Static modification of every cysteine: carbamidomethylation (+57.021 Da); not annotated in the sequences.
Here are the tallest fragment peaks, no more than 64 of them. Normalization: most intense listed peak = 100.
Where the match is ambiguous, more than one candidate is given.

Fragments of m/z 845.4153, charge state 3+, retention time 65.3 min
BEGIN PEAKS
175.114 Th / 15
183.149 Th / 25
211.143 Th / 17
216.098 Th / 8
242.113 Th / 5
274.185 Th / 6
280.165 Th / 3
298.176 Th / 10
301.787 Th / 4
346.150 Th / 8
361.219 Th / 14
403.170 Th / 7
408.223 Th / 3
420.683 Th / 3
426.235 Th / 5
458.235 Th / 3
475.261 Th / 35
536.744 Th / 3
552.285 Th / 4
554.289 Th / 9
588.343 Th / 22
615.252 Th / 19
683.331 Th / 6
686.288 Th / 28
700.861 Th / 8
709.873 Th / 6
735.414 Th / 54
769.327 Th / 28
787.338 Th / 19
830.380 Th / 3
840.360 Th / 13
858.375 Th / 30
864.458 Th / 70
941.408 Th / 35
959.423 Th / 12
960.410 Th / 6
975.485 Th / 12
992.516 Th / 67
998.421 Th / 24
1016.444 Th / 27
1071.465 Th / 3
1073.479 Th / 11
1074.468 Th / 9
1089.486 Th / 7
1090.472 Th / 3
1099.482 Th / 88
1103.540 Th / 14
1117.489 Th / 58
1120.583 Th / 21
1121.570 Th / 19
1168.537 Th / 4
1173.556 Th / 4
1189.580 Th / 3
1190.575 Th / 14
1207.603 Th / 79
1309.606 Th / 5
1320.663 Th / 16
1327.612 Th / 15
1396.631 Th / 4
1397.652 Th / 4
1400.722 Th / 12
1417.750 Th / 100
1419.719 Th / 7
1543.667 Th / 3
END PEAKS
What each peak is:
- y2, 274.185
- y3, 361.219
- y4, 475.261
- y5, 588.343
- y6, 735.414
- y7, 864.458
- y8, 992.516
- y9, 1120.583
- y10, 1207.603
- y12, 1417.750
- b3, 346.150
- b4, 403.170
- b6, 615.252
- b7, 686.288
- b8, 787.338
- b9, 858.375
- b10, 959.423
- b11, 1016.444
- b12, 1117.489
- b14, 1327.612
- y4-NH3, 458.235
- y8-NH3, 975.485
- y9-NH3, 1103.540
- y9-NH3 2+, 552.285
- y10-NH3, 1190.575
- y12-NH3, 1400.722
- y12-NH3 2+, 700.861
- b8-H2O, 769.327
- b9-H2O, 840.360
- b9-H2O 2+, 420.683
- b10-H2O, 941.408
- b11-H2O, 998.421
- b12-H2O, 1099.482
- b14-H2O, 1309.606
- b15-H2O, 1396.631
- a9, 830.380
- int(PL-CO), 183.149
- int(PL), 211.143
- int(SQ), 216.098
- int(PLS-H2O), 280.165
- int(PLS), 298.176
- int(PLSQ), 426.235
- int(PLSQQ), 554.289
- int(PLSQQE), 683.331
Possible sequences:
#1 [-17.0265]-QPHGPDATATGTPLSQQEFLNSVR - 0.99
PTMs: cyclisation to pyroglutamate on the N-terminus
Molecular formula: C109H168N32O38
Calculated mass: 2533.2197 Da
Intensity explained: 89%
Bonds covered: 18 of 23
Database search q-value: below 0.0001
Protein: t-SNARE coiled-coil homology domain-containing protein (SMACR_07823, A0A8S8ZLB6)
Residues: 60-83
Taxon: Sordaria macrospora

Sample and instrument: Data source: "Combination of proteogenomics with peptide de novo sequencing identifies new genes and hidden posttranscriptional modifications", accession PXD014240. Origin (species): Sordaria macrospora. The sample: strain: R19027 (wild type); genotype: wild type; genome: PRJNA391581; material: mycelium; time: 7 days; medium: BMM liquid medium; method: trypsin digestion, pH 8. The enzyme used for digestion was trypsin.